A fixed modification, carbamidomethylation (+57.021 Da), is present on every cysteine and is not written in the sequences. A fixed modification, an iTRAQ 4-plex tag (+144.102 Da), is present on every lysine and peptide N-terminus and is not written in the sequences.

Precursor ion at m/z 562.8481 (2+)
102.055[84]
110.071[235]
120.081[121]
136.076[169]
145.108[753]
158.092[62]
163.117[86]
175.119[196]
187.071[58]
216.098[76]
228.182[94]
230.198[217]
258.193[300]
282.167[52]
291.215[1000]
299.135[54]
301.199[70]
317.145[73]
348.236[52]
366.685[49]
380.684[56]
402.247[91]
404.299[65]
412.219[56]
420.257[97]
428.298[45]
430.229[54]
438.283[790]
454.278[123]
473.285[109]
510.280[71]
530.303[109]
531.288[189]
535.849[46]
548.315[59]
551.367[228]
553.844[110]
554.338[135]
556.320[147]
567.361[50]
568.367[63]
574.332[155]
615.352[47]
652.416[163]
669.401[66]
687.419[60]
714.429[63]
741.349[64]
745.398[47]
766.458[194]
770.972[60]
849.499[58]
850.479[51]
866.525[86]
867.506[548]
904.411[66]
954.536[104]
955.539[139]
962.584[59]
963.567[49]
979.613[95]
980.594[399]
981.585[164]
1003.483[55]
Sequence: ITNTIFK - 99%
Mods: only the fixed ones
Molecular formula: C47[13C]6H89N11[15N]2O13
Calculated monoisotopic mass: 1123.6845 Da
Error: -2.5 ppm
Matched intensity: 59%
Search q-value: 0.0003
Observed mass: 1123.682 Da
Interpreted peaks: immonium F 120.081; tag ion 145.108; TN internal 216.098; a1 230.198; b1 258.193; y1 291.215; TNT-H2O internal 299.135; TNT internal 317.145; TNTI internal 430.229; y2 438.283; b3 473.285; y3 551.367; precursor-H2O++ 553.844; precursor-NH3++ 554.338; b4-H2O 556.320; b4 574.332; y4 652.416; b5-H2O 669.401; b5 687.419; y5 766.458; y6-H2O 849.499; y6-NH3 850.479; y6 867.506

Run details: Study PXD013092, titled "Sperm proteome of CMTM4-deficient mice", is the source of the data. The sample is from Mus musculus. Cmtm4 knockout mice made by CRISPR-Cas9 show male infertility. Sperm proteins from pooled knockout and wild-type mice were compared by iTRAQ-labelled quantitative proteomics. The sample: material: sperm; itraq mix: Cmtm4 knockout and wild type. Cleaved with trypsin. Mass spectrometer used: Q Exactive.